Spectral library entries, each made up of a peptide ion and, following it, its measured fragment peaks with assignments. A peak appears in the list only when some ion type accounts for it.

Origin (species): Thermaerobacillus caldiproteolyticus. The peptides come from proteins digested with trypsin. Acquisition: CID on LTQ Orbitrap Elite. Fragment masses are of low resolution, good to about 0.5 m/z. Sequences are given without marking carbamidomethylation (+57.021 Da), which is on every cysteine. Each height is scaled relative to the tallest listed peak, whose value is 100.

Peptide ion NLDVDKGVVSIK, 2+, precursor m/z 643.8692
200.06	24	a2
228.07	32	b2
325.24	9	b3-H2O
326.08	12	b3-NH3
343.12	27	b3
347.34	24	y3
442.37	15	b4
446.29	21	y4
530.47	100	y10++
540.26	9	b5-NH3
587.11	44	y11++
602.41	63	y6
634.68	45	precursor-H2O++
730.51	47	y7
731.50	16	y7 M+1
841.57	20	b8
845.51	79	y8
846.68	29	y8 M+1
940.51	19	b9
941.45	11	b9 M+1
944.57	49	y9
945.54	22	y9 M+1
1009.51	12	b10-H2O
1027.57	14	b10
1059.62	85	y10
1060.65	56	y10 M+1
1140.68	16	b11
1141.58	10	b11 M+1
Match confidence: 0.99

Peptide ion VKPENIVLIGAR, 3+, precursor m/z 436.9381
265.15	8	y5++
303.12	63	y3
314.66	10	y6++
341.27	10	b6++
390.78	42	b7++
416.23	43	y4
417.24	6	y4 M+1
447.59	8	b8++
504.03	32	b9++
529.35	85	y5
530.36	18	y5 M+1
541.48	9	y10++
628.36	100	y6
629.34	30	y6 M+1
681.42	22	b6
682.41	5	b6 M+1
780.51	13	b7
781.60	3	b7 M+1
893.57	7	b8
894.72	3	b8 M+1
Match confidence: 0.99

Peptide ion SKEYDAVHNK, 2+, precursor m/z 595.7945
327.12	9	b3-H2O
398.30	10	y3
568.48	43	y5
586.84	100	precursor-H2O++
623.44	12	b5
683.58	9	y6
793.48	12	b7
846.54	33	y7
847.49	10	y7 M+1
930.55	12	b8
975.50	50	y8
976.57	20	y8 M+1
Match confidence: 0.99

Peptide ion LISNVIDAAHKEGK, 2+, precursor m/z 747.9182
333.10	12	y3
443.27	16	y4-H2O
461.26	23	y4
499.39	13	a5
527.39	28	b5
528.30	12	b5 M+1
598.32	35	y5
599.32	14	y5 M+1
623.51	12	b6-NH3
635.02	94	y12++
646.53	16	b12++
669.43	26	y6
722.44	20	y7-H2O
739.22	100	precursor-H2O++
740.48	35	y7
855.48	57	y8
856.48	16	y8 M+1
950.58	13	y9-H2O
968.58	99	y9
969.60	46	y9 M+1
1034.62	13	b10
1067.71	16	y10
1162.72	17	b11
1268.76	28	y12
1269.76	18	y12 M+1
1273.70	13	b12-H2O
1291.78	12	b12
Match confidence: 0.99

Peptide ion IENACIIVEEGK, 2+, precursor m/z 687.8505
215.03	12	a2
243.05	30	b2
315.11	35	y3-H2O
357.19	20	b3
400.30	13	a4
428.18	71	b4
429.21	13	b4 M+1
444.21	12	y4-H2O
462.23	57	y4
510.00	12	y9++
561.25	70	y5
562.16	16	y5 M+1
566.88	24	y10++
571.22	15	b5-NH3
588.16	29	b5
674.43	73	y6
675.39	18	y6 M+1
679.11	49	precursor-H2O++
701.28	11	b6
787.48	37	y7
788.42	11	y7 M+1
797.39	15	b7-NH3
814.34	15	b7
896.40	25	b8-NH3
913.46	29	b8
914.62	13	b8 M+1
947.46	93	y8
948.49	33	y8 M+1
1018.51	33	y9
1132.57	100	y10
1133.56	48	y10 M+1
1171.52	13	b10
Match confidence: 0.99